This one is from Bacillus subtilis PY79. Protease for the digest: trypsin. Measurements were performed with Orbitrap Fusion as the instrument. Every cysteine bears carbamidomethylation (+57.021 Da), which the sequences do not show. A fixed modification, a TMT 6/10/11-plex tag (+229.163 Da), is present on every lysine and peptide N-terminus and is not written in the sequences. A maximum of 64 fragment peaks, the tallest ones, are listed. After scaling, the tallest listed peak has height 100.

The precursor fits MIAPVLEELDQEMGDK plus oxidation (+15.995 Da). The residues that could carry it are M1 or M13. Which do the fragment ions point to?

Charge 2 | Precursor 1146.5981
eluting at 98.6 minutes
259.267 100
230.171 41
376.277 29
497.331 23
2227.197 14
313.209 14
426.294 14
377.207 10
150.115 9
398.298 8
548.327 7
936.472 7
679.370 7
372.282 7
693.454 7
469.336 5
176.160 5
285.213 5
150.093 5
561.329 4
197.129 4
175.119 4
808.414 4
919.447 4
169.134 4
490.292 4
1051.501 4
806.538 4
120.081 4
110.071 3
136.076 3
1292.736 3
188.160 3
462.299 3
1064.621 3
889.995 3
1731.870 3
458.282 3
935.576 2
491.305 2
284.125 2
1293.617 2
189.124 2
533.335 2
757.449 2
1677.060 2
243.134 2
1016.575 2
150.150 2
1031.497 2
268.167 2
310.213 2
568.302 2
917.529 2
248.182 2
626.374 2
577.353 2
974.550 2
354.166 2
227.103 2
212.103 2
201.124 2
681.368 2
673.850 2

M1 carries the modification: M(ox)IAPVLEELDQEMGDK. Looking at b1 at 377.207, y4 at 679.370 and y6 at 936.472, the match is with M1, not with M13.

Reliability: very high
Fragment annotation:
230.17  tag ion
376.28  y1
497.33  b3-CH4SO
426.29  b2-CH4SO
377.21  b1
548.33  y3
936.47  y6
679.37  y4
693.45  b5-CH4SO
561.33  b3
808.41  y5
919.45  y6-NH3
490.29  b2
1051.50  y7
806.54  b6-CH4SO
1292.74  b10-CH4SO
462.30  a2
1064.62  b8-CH4SO
1731.87  y13
935.58  b7-CH4SO
491.31  y2
1293.62  y9
533.34  a3
757.45  b5
268.17  internal-APV
310.21  internal-PVL
568.30  internal-PVLEE